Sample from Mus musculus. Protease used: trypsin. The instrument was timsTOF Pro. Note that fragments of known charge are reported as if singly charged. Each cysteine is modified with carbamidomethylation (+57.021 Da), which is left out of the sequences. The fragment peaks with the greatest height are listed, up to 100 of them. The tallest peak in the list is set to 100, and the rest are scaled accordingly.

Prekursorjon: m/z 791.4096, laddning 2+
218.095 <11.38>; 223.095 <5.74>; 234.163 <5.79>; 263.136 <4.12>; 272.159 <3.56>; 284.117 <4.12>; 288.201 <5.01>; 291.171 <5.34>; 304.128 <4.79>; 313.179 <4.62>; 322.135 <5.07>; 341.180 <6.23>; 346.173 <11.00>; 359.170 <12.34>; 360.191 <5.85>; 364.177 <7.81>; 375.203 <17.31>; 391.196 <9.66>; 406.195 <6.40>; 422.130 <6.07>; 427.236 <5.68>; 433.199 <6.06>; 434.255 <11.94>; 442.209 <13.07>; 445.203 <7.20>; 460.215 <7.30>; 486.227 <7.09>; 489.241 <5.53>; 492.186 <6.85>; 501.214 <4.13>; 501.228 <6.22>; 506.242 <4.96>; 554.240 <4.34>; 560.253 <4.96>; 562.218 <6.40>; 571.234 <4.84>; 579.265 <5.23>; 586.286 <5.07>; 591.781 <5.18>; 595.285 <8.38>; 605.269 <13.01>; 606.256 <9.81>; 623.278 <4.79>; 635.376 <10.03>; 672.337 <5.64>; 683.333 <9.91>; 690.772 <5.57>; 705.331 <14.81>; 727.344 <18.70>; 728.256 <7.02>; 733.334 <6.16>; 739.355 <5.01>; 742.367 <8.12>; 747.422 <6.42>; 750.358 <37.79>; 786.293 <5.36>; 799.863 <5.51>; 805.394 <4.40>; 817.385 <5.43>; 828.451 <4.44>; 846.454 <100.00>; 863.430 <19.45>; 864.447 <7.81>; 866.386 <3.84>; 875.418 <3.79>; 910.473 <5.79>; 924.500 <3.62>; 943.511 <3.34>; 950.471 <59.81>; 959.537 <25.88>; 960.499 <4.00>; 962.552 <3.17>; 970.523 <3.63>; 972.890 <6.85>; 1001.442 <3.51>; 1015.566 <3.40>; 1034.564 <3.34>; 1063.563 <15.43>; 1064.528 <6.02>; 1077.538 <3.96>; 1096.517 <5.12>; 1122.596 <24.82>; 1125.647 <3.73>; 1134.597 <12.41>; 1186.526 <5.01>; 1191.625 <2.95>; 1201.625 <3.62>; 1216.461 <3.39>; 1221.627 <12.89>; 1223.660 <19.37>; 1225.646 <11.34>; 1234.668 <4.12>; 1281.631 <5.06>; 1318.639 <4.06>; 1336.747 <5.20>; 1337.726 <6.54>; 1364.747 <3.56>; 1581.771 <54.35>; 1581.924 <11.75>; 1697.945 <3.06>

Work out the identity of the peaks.
| m/z | ion |
|---|---|
| 434.255 | y4 |
| 375.203 | y7++ |
| 846.454 | y8 |
| 959.537 | y9 |
| 1122.596 | y10 |
| 1223.660 | y11 |
| 1336.747 | y12 |
| 359.170 | b3 |
| 460.215 | b4 |
| 623.278 | b5 |
| 828.451 | y8-H2O |
| 442.209 | b4-H2O |
| 605.269 | b5-H2O |
| 606.256 | b5-NH3 |
| 218.095 | a2 |
| 595.285 | a5 |

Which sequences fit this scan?
* NMLTYIPDSLSSLK, 99%

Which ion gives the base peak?
The peak at m/z 846.454 is y8: the last 8 residues (PDSLSSLK), charge 1+.

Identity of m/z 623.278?
The peak at m/z 623.278 belongs to b5, i.e. the first 5 residues (NMLTY), charge 1+.